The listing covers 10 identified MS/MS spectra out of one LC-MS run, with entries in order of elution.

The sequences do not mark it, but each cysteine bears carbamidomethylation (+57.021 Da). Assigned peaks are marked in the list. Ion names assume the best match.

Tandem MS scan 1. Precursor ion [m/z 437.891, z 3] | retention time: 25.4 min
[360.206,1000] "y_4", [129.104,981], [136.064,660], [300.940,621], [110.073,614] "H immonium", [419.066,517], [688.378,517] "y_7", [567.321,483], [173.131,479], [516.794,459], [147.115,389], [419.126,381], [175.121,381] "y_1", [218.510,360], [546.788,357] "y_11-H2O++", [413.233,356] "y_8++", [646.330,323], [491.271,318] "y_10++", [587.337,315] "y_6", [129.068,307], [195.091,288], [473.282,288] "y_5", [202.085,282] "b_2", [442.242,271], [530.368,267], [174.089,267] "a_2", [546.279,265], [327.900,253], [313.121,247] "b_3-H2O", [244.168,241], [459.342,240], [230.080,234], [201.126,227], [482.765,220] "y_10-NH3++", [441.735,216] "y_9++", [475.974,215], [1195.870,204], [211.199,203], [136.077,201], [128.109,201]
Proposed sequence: NSEVGHTNIGAGR, 99%

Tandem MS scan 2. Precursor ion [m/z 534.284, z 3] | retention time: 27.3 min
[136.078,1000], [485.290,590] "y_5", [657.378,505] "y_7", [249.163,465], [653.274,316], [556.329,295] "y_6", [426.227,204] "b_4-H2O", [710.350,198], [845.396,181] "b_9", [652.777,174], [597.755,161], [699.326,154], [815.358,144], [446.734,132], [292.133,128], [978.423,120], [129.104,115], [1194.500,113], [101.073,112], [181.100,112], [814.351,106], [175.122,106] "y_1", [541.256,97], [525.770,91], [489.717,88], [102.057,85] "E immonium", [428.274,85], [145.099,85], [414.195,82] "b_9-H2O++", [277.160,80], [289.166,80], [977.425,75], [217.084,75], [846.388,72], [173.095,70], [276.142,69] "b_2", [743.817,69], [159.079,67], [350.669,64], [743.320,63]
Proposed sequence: M[Oxidation]KPAAEGSGVTAGGPVR, 90%

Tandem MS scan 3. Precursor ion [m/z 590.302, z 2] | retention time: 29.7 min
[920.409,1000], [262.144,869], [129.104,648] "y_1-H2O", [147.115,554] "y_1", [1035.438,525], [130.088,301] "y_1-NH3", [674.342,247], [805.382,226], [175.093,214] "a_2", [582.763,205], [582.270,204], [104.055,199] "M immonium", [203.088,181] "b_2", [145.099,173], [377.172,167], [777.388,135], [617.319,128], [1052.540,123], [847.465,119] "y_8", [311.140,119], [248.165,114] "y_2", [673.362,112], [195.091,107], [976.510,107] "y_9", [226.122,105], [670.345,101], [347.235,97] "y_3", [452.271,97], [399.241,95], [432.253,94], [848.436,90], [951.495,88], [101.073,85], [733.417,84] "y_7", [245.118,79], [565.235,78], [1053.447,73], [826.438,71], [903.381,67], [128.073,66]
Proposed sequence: MAENGTVEVTK with an M+1 precursor, 99%

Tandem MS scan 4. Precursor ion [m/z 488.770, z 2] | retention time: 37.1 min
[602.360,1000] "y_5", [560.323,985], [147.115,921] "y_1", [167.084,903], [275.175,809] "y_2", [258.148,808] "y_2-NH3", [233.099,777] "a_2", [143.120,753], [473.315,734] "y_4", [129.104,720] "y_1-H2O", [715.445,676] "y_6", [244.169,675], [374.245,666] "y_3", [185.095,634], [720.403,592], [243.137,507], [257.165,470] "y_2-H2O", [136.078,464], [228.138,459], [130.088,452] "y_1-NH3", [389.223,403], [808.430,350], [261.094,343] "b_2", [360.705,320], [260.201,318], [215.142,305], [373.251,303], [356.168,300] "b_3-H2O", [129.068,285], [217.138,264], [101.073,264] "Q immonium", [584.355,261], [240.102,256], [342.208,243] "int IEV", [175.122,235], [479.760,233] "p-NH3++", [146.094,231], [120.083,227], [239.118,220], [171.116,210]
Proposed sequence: EMIEVVQK with an M+1 precursor, 99%

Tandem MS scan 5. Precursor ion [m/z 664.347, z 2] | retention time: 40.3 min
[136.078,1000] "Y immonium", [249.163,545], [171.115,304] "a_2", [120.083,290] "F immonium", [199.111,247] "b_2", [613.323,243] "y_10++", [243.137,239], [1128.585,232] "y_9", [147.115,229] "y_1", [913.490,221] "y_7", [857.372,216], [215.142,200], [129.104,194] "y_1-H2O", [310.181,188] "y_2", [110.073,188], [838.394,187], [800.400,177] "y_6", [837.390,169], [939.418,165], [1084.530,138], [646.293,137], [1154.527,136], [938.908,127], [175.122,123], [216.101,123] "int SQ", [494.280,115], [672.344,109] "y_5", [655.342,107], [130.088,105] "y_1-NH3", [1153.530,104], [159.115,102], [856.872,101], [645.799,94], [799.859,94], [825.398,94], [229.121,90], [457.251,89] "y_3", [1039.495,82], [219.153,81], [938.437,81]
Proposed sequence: TPSQLQNTFYK with an M+1 precursor, 99%

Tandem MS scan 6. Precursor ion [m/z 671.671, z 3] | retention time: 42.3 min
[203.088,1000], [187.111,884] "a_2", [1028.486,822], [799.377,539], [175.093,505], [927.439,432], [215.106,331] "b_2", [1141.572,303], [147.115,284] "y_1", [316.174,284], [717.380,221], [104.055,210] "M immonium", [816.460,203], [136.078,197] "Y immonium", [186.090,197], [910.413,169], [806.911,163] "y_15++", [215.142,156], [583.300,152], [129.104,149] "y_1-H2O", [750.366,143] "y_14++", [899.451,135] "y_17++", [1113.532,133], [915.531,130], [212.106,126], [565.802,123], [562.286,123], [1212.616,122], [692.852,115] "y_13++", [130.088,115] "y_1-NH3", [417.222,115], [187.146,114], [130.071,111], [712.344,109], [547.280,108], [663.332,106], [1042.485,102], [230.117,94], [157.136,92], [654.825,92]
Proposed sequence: DVGQLDGGIATYGKDEM[Oxidation]VK with an M+1 precursor, 90%

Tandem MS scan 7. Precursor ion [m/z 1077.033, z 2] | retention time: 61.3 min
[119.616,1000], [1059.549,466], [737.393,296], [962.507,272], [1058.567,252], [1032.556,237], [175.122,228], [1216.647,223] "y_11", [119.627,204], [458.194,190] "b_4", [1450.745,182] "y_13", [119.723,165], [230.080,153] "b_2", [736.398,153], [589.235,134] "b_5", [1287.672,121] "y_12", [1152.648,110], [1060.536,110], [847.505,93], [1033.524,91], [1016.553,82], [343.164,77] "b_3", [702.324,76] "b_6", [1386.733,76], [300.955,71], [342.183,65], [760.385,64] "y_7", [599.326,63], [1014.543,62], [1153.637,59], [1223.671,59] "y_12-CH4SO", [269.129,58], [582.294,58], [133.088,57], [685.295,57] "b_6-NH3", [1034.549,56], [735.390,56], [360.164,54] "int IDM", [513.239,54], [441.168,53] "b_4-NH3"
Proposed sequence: DNIDMIYAPIM[Oxidation]VAQGELDK with an M+1 precursor, 90%

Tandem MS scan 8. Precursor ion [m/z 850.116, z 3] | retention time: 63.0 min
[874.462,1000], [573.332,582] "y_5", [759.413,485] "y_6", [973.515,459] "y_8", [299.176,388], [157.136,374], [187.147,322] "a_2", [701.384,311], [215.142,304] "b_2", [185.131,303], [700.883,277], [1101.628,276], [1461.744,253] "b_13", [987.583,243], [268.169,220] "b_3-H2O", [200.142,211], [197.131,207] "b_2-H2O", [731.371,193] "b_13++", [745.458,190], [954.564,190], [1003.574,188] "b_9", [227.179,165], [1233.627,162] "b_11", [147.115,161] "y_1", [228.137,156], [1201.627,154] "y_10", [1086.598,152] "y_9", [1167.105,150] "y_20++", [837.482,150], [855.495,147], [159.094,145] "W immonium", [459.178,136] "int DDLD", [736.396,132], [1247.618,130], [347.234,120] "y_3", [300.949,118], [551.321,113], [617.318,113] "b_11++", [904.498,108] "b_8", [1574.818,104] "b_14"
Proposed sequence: ITAYADRLVDDLDLVDWPESIK with an M+1 precursor, 99%

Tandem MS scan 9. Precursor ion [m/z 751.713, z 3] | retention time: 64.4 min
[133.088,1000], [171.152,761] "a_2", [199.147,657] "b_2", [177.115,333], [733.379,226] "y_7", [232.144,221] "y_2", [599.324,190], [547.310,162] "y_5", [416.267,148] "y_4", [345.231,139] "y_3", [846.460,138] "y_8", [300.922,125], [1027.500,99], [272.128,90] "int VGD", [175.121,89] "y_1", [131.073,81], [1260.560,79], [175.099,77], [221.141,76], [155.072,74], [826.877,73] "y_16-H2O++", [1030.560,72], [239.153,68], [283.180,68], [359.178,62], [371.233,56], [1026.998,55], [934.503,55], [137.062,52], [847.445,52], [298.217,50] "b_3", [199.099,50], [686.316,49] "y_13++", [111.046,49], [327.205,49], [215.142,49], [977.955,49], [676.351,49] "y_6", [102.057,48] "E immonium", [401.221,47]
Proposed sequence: VVVGDILADGPSMELGEMALGR with an aluminium ion in place of three protons (+23.958 Da); the site is not settled, 90%

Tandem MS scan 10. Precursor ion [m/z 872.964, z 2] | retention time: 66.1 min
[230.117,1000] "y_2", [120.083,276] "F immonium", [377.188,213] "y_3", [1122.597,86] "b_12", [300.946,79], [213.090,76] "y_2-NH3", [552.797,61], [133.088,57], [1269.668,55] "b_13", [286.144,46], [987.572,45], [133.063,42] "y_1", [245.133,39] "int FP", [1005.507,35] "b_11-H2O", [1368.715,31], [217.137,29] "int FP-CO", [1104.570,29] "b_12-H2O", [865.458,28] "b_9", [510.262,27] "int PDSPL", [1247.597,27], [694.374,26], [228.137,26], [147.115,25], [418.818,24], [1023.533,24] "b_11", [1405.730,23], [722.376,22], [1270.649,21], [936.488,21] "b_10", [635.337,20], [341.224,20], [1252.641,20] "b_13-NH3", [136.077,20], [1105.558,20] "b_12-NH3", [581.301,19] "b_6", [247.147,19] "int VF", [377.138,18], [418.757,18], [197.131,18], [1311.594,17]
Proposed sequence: APDSPLLGNASVFVFPN, 99%

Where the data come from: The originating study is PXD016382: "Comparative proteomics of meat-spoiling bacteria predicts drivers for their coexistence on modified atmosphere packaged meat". The peptides result from digestion with trypsin. Instrument used: Q Exactive HF-X. Fragmentation used: HCD.